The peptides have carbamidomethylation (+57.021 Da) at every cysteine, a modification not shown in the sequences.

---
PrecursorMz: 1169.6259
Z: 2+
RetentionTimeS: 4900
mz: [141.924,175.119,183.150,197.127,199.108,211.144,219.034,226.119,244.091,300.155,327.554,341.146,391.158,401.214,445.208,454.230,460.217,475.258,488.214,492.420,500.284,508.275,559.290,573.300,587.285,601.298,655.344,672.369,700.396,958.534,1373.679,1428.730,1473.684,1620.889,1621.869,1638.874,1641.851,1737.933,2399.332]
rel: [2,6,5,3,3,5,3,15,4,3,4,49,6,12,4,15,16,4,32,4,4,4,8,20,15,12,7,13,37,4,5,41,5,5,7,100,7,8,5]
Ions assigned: 175.119 y_1; 183.150 a_2; 197.127 int VP; 199.108 int PT; 211.144 b_2; 226.119 int PQ; 244.091 int QD; 341.146 int PQD; 401.214 y_3; 454.230 b_4; 488.214 int PQDF; 500.284 y_4; 573.300 a_5; 587.285 int PQDFV; 601.298 b_5; 700.396 y_6; 1428.730 y_13; 1638.874 y_15; 1737.933 y_16
Plausible peptides:
* LPQDFVPIPTLNTSDLSVPER (prob. 0.90)
Modified residues: none
Chemical formula: C105H168N26O34
Share of listed intensity explained: 77%
Bond coverage: 9 of 20
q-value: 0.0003
Source protein: Valine--tRNA ligase, mitochondrial (MMYC01_200826, A0A175WFP5)
Position in protein: 744-764
Taxon: Madurella mycetomatis
Neutral mass: 2337.237 Da
Residues the ladder does not order: L1-P2, Q3-D4, P7-I8, P9-D15, L16-S17, P19-E20

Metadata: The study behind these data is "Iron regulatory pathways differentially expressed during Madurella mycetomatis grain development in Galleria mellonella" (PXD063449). The sample was obtained from Madurella mycetomatis. Recorded for this sample: strain: MM55; material: mycelia; treatment: iron limitation; time: 7 days; medium: iron-deplete yeast nitrogen base with glucose and glutamine, pH 6.5; extract: SDS lysate, FASP tryptic digest. Digestion was done with trypsin. Precursors were fragmented using HCD; instrument: Q Exactive.